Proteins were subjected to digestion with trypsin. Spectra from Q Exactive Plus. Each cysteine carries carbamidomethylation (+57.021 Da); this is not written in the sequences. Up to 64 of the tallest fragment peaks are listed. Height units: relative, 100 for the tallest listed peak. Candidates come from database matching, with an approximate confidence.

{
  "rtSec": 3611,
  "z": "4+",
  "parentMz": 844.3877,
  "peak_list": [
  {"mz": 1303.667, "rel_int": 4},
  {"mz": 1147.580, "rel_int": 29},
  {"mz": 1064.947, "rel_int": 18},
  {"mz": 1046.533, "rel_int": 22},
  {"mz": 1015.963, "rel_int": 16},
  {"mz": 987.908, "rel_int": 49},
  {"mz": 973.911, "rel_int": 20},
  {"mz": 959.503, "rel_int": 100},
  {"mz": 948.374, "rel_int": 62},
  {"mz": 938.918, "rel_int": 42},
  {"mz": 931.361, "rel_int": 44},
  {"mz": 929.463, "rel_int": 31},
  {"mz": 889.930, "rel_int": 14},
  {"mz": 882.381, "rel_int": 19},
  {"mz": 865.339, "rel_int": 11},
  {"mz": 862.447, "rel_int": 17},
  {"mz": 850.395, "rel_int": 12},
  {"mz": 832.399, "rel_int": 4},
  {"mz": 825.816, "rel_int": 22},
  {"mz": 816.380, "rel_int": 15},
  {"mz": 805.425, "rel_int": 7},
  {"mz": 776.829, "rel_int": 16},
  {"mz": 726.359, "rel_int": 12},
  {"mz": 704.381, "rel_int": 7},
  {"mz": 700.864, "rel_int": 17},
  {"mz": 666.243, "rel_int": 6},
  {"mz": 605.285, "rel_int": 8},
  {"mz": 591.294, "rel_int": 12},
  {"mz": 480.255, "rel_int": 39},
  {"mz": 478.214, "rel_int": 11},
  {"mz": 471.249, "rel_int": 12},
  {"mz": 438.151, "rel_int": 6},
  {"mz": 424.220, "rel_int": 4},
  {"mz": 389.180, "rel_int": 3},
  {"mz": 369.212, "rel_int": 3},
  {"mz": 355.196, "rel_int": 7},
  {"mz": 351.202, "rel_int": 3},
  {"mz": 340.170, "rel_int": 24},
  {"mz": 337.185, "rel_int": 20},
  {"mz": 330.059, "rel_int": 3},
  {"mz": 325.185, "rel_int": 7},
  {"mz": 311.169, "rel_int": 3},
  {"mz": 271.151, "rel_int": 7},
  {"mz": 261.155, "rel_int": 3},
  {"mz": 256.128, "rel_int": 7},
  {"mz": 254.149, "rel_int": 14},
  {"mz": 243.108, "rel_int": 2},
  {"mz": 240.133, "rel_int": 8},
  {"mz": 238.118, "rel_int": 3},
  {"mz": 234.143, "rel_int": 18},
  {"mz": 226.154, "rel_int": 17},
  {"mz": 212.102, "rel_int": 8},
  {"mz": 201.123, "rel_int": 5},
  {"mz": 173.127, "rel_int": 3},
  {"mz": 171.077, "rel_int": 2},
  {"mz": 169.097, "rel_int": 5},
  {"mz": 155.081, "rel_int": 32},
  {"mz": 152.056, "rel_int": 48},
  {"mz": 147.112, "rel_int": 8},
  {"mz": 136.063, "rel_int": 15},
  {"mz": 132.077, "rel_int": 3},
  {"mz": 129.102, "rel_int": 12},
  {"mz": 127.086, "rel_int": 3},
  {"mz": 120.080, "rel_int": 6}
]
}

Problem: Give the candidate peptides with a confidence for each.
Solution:
* RNS[Phospho]PMAQT[Phospho]PPCHLPNIPGVTSPGTLIEDSK | 0.99

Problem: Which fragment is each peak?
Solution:
internal PG-CO	127.09
y1-H2O	129.10
y1	147.11
internal PG	155.08
internal VT-CO	173.13
internal VT	201.12
internal PN	212.10
y2	234.14
internal PGT-H2O	238.12
internal PGV	254.15
internal PGT	256.13
b2	271.15
internal LPN	325.19
b3-H3PO4	340.17
internal PGVT	355.20
internal PGTL	369.21
b3	438.15
y9-H2O^2	471.25
y4	478.21
y9^2	480.26
y5	591.29
internal PPCHL	605.29
b5	666.24
y14^2	700.86
y6	704.38
b13-H3PO4^2	776.83
y7	805.43
b13^2	825.82
y8	862.45
b7	865.34
b15-H3PO4^2	882.38
b15^2	931.36
b16-H3PO4^2	938.92
b8-H3PO4	948.37
y9	959.50
b16^2	987.91
b18-H3PO4^2	1015.96
y10	1046.53
b18^2	1064.95
y11	1147.58
y13	1303.67

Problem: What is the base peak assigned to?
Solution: The peak at m/z 959.503 is the ion y9, which here means the last 9 residues (PGTLIEDSK), charge 1+.

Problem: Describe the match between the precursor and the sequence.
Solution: Compared with the calculated m/z (844.3882), the error amounts to -0.6 ppm.